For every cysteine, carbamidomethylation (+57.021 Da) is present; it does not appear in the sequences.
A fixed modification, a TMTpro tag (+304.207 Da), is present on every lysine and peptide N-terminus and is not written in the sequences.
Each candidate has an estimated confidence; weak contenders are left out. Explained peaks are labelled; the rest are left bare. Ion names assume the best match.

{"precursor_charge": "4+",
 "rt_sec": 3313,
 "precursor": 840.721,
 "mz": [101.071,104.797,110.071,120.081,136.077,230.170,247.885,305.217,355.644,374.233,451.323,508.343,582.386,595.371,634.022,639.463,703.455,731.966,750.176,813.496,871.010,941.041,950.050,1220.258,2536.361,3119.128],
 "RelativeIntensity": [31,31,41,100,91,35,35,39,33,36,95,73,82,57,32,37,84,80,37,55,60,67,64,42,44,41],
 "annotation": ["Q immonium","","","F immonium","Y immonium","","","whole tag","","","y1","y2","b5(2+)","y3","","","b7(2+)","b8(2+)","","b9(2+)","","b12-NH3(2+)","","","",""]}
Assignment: IVKDVLEGYNGTIFAYGQTSSGK (prob. 0.90)
Molecular formula: C134[13C]21H246N30[15N]6O45
Explained intensity: 60%
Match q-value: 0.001
Observed mass: 3358.855 Da

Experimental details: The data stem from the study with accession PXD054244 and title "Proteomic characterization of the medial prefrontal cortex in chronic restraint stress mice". This one is from Mus musculus. Recorded for this sample: material: medial prefrontal cortex. The digestion used trypsin. Mass spectrometer used: Orbitrap Fusion Lumos.